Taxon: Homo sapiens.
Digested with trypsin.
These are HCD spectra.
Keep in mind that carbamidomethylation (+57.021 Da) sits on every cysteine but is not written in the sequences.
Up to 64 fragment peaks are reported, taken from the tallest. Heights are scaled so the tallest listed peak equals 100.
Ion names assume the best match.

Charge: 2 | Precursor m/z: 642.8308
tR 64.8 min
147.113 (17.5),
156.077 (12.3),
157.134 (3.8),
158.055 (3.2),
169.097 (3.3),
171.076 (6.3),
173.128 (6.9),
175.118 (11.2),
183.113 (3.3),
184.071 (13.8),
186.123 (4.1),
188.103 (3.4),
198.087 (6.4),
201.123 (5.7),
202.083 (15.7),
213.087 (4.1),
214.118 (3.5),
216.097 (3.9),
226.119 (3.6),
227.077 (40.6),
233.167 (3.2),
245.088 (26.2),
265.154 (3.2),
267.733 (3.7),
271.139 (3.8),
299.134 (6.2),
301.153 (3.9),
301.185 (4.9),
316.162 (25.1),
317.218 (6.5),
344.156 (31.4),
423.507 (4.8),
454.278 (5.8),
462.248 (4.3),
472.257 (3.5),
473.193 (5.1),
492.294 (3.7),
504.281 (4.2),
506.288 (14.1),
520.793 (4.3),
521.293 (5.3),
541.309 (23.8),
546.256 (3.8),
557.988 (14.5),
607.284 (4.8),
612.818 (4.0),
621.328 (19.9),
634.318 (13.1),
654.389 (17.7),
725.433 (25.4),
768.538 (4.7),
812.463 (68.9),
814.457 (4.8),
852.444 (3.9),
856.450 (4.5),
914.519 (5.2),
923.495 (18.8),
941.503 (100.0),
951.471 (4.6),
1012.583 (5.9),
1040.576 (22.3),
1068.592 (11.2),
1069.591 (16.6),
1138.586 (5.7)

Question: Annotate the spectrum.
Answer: y1 +K (147.11), y3 +GL (317.22), y4 +H (454.28), y5 +S (541.31), y6 +L (654.39), y7 +A (725.43), y8 +S (812.46), y9 +E (941.50), y10 +V (1040.58), y10++ (520.79), b2 +(+43.01)-SN (245.09), b3 +V (344.16), b4 +E (473.19), y9-H2O (923.50), y9-H2O++ (462.25), b2-H2O (227.08), a3 (316.16), precursor-NH3++ (634.32), internal LS-CO (173.13), internal LS-H2O (183.11), internal NV-CO (186.12), internal LS (201.12), internal NV (214.12), y10++ 13C (521.29)

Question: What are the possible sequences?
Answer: (+43.01)-SNVESALSHGLK - 0.99

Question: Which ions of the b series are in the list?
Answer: b2, b3 and b4.

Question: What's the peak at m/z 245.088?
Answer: m/z 245.088 = b2; the first 2 residues (SN), charge 1+.